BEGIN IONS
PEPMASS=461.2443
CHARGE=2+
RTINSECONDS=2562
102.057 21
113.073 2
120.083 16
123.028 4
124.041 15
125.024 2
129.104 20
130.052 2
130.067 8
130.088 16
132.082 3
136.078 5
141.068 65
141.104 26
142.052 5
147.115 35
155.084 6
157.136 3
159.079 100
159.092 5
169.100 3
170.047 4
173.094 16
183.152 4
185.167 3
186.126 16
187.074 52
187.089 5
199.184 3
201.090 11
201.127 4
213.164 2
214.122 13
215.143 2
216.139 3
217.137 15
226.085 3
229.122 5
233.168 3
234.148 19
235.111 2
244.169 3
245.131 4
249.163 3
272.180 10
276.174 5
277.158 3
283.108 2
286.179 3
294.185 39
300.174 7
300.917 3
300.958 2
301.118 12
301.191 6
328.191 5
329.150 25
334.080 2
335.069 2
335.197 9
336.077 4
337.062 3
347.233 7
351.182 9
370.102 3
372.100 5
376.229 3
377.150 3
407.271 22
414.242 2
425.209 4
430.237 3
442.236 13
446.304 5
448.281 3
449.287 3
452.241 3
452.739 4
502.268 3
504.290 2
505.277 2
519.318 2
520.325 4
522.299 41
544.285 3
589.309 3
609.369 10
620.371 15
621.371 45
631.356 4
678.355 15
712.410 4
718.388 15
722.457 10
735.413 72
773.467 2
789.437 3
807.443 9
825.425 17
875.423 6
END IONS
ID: GENVDLFK, secure, 99%
Calculated mass: 920.4603 Da
Precursor neutral mass: 920.474 Da
Order not shown by the fragments: G1-E2
Peak annotations: 102.06 -> immonium E, 120.08 -> immonium F, 129.10 -> y1-H2O, 130.09 -> y1-NH3, 147.12 -> y1, 159.08 -> a2, 186.13 -> int. NV-CO, 187.07 -> b2, 201.13 -> int. DL-CO, 214.12 -> int. NV, 229.12 -> int. DL, 276.17 -> y2-H2O, 277.16 -> y2-NH3, 283.11 -> b3-H2O, 294.19 -> y2, 301.12 -> b3, 328.19 -> int. VDL, 329.15 -> int. NVD, 407.27 -> y3, 442.24 -> int. NVDL, 452.24 -> prec-H2O++, 452.74 -> prec-H2O++ isotope, 504.29 -> y4-H2O, 505.28 -> y4-NH3, 522.30 -> y4, 621.37 -> y5, 718.39 -> y6-NH3, 735.41 -> y6
Probably mixed in: AEIYVLSK (2+), giving 201.09 -> b2, 234.15 -> y2, 347.23 -> y3, 446.30 -> y4, 609.37 -> y5, 722.46 -> y6

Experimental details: The sample: material: bacterial cells; medium: meat simulation medium; time: exponential growth phase. The peptides come from proteins digested with trypsin. MS instrument: Q Exactive HF-X | fragmentation: HCD.